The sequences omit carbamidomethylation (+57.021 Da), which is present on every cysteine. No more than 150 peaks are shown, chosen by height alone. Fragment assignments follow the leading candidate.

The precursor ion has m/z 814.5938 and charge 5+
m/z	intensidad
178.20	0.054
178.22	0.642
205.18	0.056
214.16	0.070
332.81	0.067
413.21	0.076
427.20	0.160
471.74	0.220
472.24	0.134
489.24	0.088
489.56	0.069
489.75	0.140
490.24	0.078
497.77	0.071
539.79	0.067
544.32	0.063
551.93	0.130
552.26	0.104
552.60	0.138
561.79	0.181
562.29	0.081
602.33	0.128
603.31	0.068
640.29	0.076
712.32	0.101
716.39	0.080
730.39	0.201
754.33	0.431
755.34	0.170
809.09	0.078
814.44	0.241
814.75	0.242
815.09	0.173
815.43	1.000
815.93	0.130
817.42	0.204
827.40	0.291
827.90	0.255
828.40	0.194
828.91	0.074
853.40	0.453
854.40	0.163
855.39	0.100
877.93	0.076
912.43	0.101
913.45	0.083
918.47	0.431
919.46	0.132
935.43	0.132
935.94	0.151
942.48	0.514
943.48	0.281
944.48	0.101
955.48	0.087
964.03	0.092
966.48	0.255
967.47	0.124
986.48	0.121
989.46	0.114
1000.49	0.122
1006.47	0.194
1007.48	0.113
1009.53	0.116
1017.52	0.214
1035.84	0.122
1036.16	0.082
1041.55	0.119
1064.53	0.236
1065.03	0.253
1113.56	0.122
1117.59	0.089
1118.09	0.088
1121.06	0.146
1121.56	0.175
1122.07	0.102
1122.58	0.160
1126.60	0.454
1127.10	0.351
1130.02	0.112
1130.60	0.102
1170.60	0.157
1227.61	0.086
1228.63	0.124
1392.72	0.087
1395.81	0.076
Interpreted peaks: y4 603.31, y5 +L 716.39, y7 +PE 942.48, y7²⁺ 471.74, y8 +V 1041.55, y9 +E 1170.60, y10 +G 1227.61, y14²⁺ 827.40, y14³⁺ 551.93, y15²⁺ +T 877.93, y16²⁺ +D 935.43, b6 640.29, b7 +N 754.33, b8 +V 853.40, b8²⁺ 427.20, b9 +I 966.48, b10 +F 1113.56, y7²⁺ 13C 472.24, b7 13C 755.34, y14²⁺ 13C 827.90, y14²⁺ 13C2 828.40, b8 13C 854.40, y16²⁺ 13C 935.94, y7 13C 943.48, y7 13C2 944.48
Sequence: HCLSAANVIFGQTGK(gg)ISATEDTPEAEGEVPELYHQR
Posterior probability: 90%
PTMs: a diglycine remnant of ubiquitin on K15 | Elemental formula: C174H270N50O61S | Precursor mass error: +1.1 ppm | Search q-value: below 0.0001 | From protein: KIF-binding protein (KIFBP, Q96EK5) | Protein positions: 271-306 | Species: Homo sapiens

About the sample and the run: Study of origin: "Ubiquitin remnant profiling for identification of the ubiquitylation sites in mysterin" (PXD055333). Sampled organism(s): Homo sapiens. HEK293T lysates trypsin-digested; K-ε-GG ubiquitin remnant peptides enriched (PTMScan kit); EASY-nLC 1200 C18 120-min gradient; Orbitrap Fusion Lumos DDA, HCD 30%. Experimental condition: strain: HEK293T; material: cells; extract: K-ε-GG ubiquitin remnant peptide enrichment. Proteins were proteolysed with trypsin. Data were collected with HCD fragmentation on Orbitrap Fusion Lumos.